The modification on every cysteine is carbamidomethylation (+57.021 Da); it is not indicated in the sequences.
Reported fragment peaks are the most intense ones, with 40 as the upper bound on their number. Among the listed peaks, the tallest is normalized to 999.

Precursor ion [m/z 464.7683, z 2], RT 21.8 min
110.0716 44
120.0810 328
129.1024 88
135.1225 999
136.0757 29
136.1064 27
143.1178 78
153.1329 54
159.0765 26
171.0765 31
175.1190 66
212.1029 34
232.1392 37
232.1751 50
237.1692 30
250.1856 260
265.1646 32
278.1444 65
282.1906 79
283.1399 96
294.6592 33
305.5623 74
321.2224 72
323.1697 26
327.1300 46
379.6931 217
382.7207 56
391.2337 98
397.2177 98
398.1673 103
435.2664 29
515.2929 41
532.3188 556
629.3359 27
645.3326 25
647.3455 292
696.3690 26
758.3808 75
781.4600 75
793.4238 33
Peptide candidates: {"FK[Label:13C(6)]DPNAPK[Label:13C(6)]": "99%"}
Modifications: a heavy SILAC label on K2 and a heavy SILAC label on K8
Monoisotopic mass: 927.5217 Da
Explained intensity: 77%
Bond coverage: 7 of 7
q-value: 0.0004
Neutral mass: 927.522 Da
Explained peaks:
153.1329	y1
250.1856	y2
321.2224	y3
435.2664	y4
532.3188	y5
647.3455	y6
781.4600	y7
391.2337	y7²⁺
282.1906	b2
397.2177	b3
135.1225	y1-H2O
136.1064	y1-NH3
232.1751	y2-H2O
515.2929	y5-NH3
629.3359	y6-H2O
382.7207	y7-NH3²⁺
265.1646	b2-NH3
212.1029	PN internal
283.1399	PNA internal
327.1300	DPN internal
398.1673	DPNA internal
120.0810	immonium F

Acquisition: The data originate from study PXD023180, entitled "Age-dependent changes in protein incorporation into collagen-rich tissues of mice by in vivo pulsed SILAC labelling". Origin (species): Mus musculus. Conditions of this sample: treatment: pulsed SILAC heavy lysine diet. Enzyme used for proteolysis: trypsin. Fragmented by HCD.